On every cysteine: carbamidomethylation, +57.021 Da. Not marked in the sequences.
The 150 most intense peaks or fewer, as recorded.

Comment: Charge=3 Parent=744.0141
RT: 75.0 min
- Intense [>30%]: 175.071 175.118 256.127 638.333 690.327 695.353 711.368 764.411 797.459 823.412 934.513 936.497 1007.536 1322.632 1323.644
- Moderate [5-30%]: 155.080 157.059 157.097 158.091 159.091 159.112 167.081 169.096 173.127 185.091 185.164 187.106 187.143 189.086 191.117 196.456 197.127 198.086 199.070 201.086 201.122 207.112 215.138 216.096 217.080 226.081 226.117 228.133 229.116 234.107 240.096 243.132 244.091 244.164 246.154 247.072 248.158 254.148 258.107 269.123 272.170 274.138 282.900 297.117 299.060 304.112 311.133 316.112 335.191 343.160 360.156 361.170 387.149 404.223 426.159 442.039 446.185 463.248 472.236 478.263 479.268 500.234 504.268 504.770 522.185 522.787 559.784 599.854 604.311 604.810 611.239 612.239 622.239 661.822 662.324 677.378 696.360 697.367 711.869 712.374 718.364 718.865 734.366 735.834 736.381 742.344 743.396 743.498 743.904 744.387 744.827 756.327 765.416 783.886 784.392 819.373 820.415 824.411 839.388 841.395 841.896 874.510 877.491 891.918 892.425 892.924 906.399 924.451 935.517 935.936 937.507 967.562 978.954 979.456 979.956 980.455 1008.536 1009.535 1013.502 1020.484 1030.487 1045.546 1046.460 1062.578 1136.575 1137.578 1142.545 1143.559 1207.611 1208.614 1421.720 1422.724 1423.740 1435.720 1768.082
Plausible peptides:
  SSVSSTDMLDAEALQGPHSAAR, probability 90%
Elemental formula: C90H148N28O36S
Monoisotopic mass: 2229.0332 Da
Backbone bonds with an ion: 18 of 21
Organism: Sparus aurata
Assignments:
175.118: y1
246.154: y2
404.223: y4
638.333: y6
695.353: y7
823.412: y8
936.497: y9
1007.536: y10
504.268: y10²⁺
1136.575: y11
1207.611: y12
604.311: y12²⁺
1322.632: y13
661.822: y13²⁺
1435.720: y14
718.364: y14²⁺
783.886: y15²⁺
841.395: y16²⁺
891.918: y17²⁺
978.954: y19²⁺
175.071: b2
274.138: b3
361.170: b4
158.091: y1-NH3
559.784: y11-H2O²⁺
157.059: b2-H2O
256.127: b3-H2O
343.160: b4-H2O
304.112: int(STD)
316.112: int(DAE)
360.156: int(DML)
387.149: int(DAEA)
504.770: y10²⁺+i
604.810: y12²⁺+i
662.324: y13²⁺+i
696.360: y7+i
697.367: y7+2i
718.865: y14²⁺+i
784.392: y15²⁺+i
824.411: y8+i
841.896: y16²⁺+i
892.425: y17²⁺+i
892.924: y17²⁺+2i
937.507: y9+i
979.456: y19²⁺+i
979.956: y19²⁺+2i
980.455: y19²⁺+3i
1008.536: y10+i
1009.535: y10+2i
1137.578: y11+i
1208.614: y12+i
1323.644: y13+i

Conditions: This sample is of Sparus aurata origin. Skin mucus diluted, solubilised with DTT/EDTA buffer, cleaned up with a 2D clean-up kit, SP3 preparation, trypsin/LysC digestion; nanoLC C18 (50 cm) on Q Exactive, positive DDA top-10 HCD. Conditions of this sample: material: skin mucus; treatment: hypoxia. Digestion: trypsin. Analysis was carried out on Q Exactive.